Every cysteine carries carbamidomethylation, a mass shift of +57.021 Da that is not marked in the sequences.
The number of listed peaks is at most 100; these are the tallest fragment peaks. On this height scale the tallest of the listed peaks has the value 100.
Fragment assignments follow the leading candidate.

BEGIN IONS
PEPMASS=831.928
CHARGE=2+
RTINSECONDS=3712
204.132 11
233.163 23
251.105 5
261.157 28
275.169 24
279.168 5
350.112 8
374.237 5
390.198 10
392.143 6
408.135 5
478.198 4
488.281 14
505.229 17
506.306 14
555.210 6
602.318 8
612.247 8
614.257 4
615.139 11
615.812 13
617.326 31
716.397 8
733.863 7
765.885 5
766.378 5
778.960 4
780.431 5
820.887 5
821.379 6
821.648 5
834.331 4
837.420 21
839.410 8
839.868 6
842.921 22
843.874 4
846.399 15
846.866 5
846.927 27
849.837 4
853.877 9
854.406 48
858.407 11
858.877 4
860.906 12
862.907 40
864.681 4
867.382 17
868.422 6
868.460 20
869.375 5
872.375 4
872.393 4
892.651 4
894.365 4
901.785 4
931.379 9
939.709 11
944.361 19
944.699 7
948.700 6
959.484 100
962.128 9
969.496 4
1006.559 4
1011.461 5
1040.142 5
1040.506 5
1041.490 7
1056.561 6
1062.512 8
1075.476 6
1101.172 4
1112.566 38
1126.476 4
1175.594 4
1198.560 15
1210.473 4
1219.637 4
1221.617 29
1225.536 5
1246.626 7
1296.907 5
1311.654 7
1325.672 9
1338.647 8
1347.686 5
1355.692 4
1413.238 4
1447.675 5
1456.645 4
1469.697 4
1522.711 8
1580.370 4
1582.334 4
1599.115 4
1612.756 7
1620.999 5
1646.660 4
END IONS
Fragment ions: {"b5+": 488.281, "y9+": 1062.512, "y10+": 1175.594, "y11+": 1246.626, "y12+": 1347.686}
Best candidate: TTITALESIDENISR
Estimated confidence: 90%
Other possibilities: none close
Modifications: none | Calculated monoisotopic mass: 1661.8472 Da | Cleavages seen: 4 of 14 | Order not shown by the fragments: T1-I3, E7-R15

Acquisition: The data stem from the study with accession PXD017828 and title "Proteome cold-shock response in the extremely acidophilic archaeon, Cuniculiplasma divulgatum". The sample was sourced from Cuniculiplasma divulgatum. Sample conditions: strain: S5 (JCM 30642T); material: cells; medium: modified DSMZ medium 88. Proteins were cut into peptides with trypsin.